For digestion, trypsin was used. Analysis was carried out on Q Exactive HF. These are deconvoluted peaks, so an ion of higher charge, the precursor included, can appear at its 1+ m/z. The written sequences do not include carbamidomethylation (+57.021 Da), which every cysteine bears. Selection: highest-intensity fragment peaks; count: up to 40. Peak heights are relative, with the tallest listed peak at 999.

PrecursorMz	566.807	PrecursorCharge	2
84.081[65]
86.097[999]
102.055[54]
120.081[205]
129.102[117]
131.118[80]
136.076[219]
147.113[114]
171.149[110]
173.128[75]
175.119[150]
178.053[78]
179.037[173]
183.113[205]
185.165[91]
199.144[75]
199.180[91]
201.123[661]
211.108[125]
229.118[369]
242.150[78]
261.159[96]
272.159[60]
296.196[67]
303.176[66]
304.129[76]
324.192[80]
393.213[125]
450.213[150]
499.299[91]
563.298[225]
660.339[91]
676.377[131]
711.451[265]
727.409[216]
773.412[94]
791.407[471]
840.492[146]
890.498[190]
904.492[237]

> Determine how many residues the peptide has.
9 residues.

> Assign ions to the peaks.
L/I immonium at 86.097, a2 at 201.123, y6 at 791.407, b2 at 229.118, y7 at 904.492, y4 at 563.298, y6-CH4SO at 727.409, y1 at 175.119, y3 at 450.213, y7-CH4SO at 840.492, y5 at 676.377, b2-H2O at 211.108, y4-CH4SO at 499.299, b3-H2O at 324.192, y2 at 303.176, a1 at 102.055

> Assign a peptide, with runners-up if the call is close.
EVIS[+27.9949]ILM[+15.9949]QR
Match probability: 90%
Other contenders: none in contention

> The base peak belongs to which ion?
m/z 86.097 is labelled L/I immonium, which refers to the immonium ion of leucine or isoleucine.

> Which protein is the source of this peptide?
Small ribosomal subunit protein eS4z (RPS4A, Q93VH9), residues 60 to 68; number of other genes with the same peptide: 9.

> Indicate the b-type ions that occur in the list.
b2.

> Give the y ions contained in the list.
y1, y2, y3, y4, y5, y6 and y7.